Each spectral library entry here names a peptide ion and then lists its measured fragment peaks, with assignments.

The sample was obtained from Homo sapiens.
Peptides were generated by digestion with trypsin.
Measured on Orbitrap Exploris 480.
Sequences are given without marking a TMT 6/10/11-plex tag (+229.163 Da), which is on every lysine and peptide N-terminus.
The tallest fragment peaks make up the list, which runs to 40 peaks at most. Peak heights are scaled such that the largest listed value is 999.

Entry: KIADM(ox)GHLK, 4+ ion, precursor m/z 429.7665
(133.0858; 213)
(136.0755; 21)
(159.0915; 37)
(167.0553; 20)
(173.1495; 30)
(175.1189; 19)
(177.1120; 59)
(186.1528; 19)
(230.1700; 188) (tag ion)
(245.1382; 26)
(248.1805; 60)
(253.2415; 999)
(327.2011; 88)
(333.1774; 18)
(359.0280; 30)
(360.0285; 105)
(376.2754; 135) (y1)
(432.3117; 18)
(445.2976; 19)
(457.2967; 20)
(473.2928; 21)
(489.3594; 148) (y2)
(559.4319; 23) (a1)
(565.3409; 20)
(587.4276; 33) (b1)
(626.4213; 26) (y3)
(672.5165; 39) (a2)
(683.0285; 21)
(700.5168; 19) (b2)
(731.4597; 35)
(771.5554; 25) (b3)
(803.5008; 35)
(814.5903; 37)
(858.5833; 47) (a4)
(871.5186; 19)
(886.5789; 255) (b4)
(969.6112; 35) (b5-CH4SO)
(998.6325; 92)
(1026.6414; 130) (b6-CH4SO)
(1135.6943; 61)
Assignment confidence: 0.99

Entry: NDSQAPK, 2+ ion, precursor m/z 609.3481
(155.1256; 12)
(173.1495; 28)
(186.1527; 27)
(221.0837; 10)
(225.0428; 11)
(230.1700; 157) (tag ion)
(239.1064; 34)
(253.2414; 999)
(292.0281; 29)
(311.2379; 15)
(316.2177; 13) (a1)
(318.2124; 32)
(319.2098; 12)
(344.2132; 26) (b1)
(376.2751; 34) (y1)
(459.2397; 89) (b2)
(473.3278; 158) (y2)
(544.3649; 40) (y3)
(546.2720; 50) (b3)
(563.2986; 23)
(585.0422; 41)
(646.3351; 56) (a4)
(656.3202; 14) (b4-H2O)
(674.3303; 126) (b4)
(717.3727; 44) (a5)
(745.3672; 70) (b5)
(759.4559; 26) (y5)
(773.5015; 16)
(1045.5498; 30)
(1062.5714; 103)
Assignment confidence: 0.99

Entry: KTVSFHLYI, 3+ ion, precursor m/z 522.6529
(120.0807; 145) (immonium F)
(136.0756; 240) (immonium Y)
(140.0820; 27)
(159.0916; 53)
(173.1493; 34)
(202.0790; 53)
(230.1700; 182) (tag ion)
(249.1598; 25)
(253.2415; 999)
(301.0586; 30)
(344.7408; 51) (b2++)
(376.2757; 43)
(383.2617; 82)
(428.7860; 63) (b4-H2O++)
(437.2918; 30)
(471.3125; 35)
(489.2681; 24)
(531.3354; 29)
(539.3384; 31)
(660.4813; 38) (a2)
(704.3951; 25)
(714.4417; 28)
(759.5462; 129) (a3)
(783.4935; 24)
(787.5417; 192) (b3)
(838.5362; 52)
(844.5649; 30)
(846.5803; 183) (a4)
(866.5317; 25)
(874.5768; 774) (b4)
(975.6006; 24)
(975.6332; 37)
(991.6325; 31)
(993.6523; 720) (a5)
(1003.6312; 77) (b5-H2O)
(1021.6441; 366) (b5)
(1130.7069; 159) (a6)
(1158.7037; 37) (b6)
(1256.7819; 34)
(1410.9032; 65)
Assignment confidence: 0.90

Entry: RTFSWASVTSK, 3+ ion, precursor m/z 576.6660
(120.0806; 54) (immonium F)
(136.0756; 29)
(149.0446; 17)
(159.0915; 105) (immonium W)
(159.1125; 20)
(167.0552; 16)
(173.1494; 29)
(186.1526; 29)
(221.0839; 29)
(230.1699; 182) (tag ion)
(239.0943; 30)
(251.2473; 999)
(285.0094; 42)
(299.0613; 38)
(303.0198; 20)
(309.2437; 19)
(312.6684; 16)
(355.0695; 42)
(376.2753; 53) (y1)
(418.9947; 25)
(463.3073; 84) (y2)
(470.2924; 15) (b2-NH3)
(564.3547; 100) (y3)
(617.3598; 23) (b3-NH3)
(633.3959; 23)
(663.4233; 18) (y4)
(693.4407; 37)
(704.3925; 55) (b4-NH3)
(721.4210; 48) (b4)
(750.4562; 32) (y5)
(879.5036; 122) (a5)
(907.4973; 58) (b5)
(950.5458; 53) (a6)
(978.5382; 44) (b6)
(1037.5723; 65) (a7)
(1047.5547; 36) (b7-H2O)
(1065.5667; 47) (b7)
(1136.6415; 15)
(1420.8259; 21)
(1573.9449; 21)
Assignment confidence: 0.99

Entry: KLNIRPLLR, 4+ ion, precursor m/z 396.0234
(158.0923; 91) (y1-NH3)
(175.1188; 492) (y1)
(183.1490; 132) (internal-PL-CO)
(211.1440; 127) (internal-PL)
(230.1700; 305) (tag ion)
(271.1760; 111) (y2-NH3)
(288.2028; 102) (y2)
(401.2859; 136) (y3)
(432.3112; 123)
(481.3112; 135) (y4-NH3)
(498.3389; 746) (y4)
(559.4320; 176) (a1)
(587.4278; 169) (b1)
(635.4302; 69)
(637.4158; 160) (y5-NH3)
(659.4371; 108)
(672.5165; 145) (a2)
(700.5109; 299) (b2)
(744.5271; 112)
(786.5577; 231) (a3)
(814.5418; 999)
(864.5402; 92) (y7-NH3)
(899.6418; 147) (a4)
(927.6402; 160) (b4)
(944.6610; 168)
(977.6236; 123) (y8-NH3)
(1066.7085; 95) (b5-NH3)
(1083.7367; 158) (b5)
(1110.7628; 213)
(1138.7654; 151)
(1223.8442; 121)
(1253.8251; 66)
(1265.8801; 405)
(1270.8435; 373)
(1351.9026; 148)
(1378.9675; 79)
(1425.9553; 909)
(1454.9589; 71)
(1484.9755; 102)
(1581.0616; 444) (precursor)
Assignment confidence: 0.99